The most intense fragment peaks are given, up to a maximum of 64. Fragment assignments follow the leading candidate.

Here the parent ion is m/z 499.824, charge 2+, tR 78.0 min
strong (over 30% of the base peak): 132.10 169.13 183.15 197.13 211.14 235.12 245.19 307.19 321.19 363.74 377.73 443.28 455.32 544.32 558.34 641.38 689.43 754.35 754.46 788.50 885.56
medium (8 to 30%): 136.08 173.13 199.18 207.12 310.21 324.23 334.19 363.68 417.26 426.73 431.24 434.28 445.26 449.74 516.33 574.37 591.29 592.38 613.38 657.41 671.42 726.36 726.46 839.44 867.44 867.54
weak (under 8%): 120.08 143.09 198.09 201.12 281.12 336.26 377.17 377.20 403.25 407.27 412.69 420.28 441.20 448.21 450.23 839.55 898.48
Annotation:
mz,ion
132.10,y1 +I
245.19,y2 +L
455.32,y4 +PI
592.38,y5 +H
689.43,y6 +P
788.50,y7 +V
885.56,y8 +P
443.28,y8^2
211.14,b2 +LP
310.21,b3 +V
407.27,b4 +P
544.32,b5 +H
641.38,b6 +P
321.19,b6^2
754.46,b7 +I
377.73,b7^2
867.54,b8 +L
434.28,b8^2
183.15,a2
516.33,a5
613.38,a6
726.46,a7
839.55,a8
169.13,internal-PV-28
197.13,internal-PV
207.12,internal-PH-28
235.12,internal-PH
324.23,internal-PIL
334.19,internal-VPH
431.24,internal-PVPH
445.26,internal-PHPI
558.34,internal-PHPIL
Best candidate: LPVPHPILI
Posterior probability: 0.99
PTMs: none
Chemical formula: C50H83N11O10
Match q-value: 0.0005
Source protein: Protein HID1 (HID1, Q8IV36)
Residues: 736-744
Measured neutral mass: 997.633 Da

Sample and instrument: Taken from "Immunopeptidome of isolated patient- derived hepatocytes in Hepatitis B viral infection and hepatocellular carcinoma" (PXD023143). This sample is of Homo sapiens origin. The sample: extract: HLA-I bound peptides (immunoprecipitation). No protease was added before measurement. Instrument: Orbitrap Fusion Lumos (fragmentation by HCD).